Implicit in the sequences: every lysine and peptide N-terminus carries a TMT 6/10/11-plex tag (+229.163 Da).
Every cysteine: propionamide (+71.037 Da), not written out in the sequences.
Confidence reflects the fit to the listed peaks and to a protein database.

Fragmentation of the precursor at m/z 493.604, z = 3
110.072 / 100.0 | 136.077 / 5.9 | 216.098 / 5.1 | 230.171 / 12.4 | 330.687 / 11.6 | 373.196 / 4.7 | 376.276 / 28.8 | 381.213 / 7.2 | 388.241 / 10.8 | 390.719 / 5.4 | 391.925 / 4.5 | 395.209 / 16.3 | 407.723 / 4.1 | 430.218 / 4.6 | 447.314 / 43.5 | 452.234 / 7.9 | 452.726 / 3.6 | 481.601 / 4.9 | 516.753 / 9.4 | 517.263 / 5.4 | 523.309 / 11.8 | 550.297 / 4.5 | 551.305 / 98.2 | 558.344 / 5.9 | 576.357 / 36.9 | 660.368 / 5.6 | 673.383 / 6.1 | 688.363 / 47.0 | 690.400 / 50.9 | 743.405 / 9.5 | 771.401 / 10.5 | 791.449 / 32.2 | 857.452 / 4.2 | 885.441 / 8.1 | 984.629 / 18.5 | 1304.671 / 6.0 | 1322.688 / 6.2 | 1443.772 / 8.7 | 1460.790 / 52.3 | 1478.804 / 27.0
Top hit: GTYHTNEAK (prob. 0.99)
Mods: only the fixed ones | Chemical formula: C59[13C]8H105N15[15N]2O20 | Calculated monoisotopic mass: 1477.7931 Da | Bond coverage: 7 of 8 | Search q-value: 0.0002
Marked peaks: 110.072 is Imm-H | 551.305 is b3+ | 690.400 is y4+ | 688.363 is b4+ | 447.314 is y2+ | 576.357 is y3+ | 791.449 is y5+ | 376.276 is y1+ | 1478.804 is prec+ | 395.209 is b5++ | 230.171 is cleaved tag | 523.309 is a3+ | 388.241 is b2+ | 771.401 is b5-H2O+ | 516.753 is b7++ | 885.441 is b6-H2O+ | 452.234 is b6++ | 136.077 is Imm-Y | 558.344 is y3-H2O+ | 660.368 is a4+ | 216.098 is int. TN

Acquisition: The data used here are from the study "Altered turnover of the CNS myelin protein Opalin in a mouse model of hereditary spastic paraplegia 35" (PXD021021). Sample: Mus musculus. Enzymatic digestion was performed using trypsin. Acquisition instrument: LTQ Orbitrap Velos. The software merged each recognised isotope cluster into one peak at charge 1.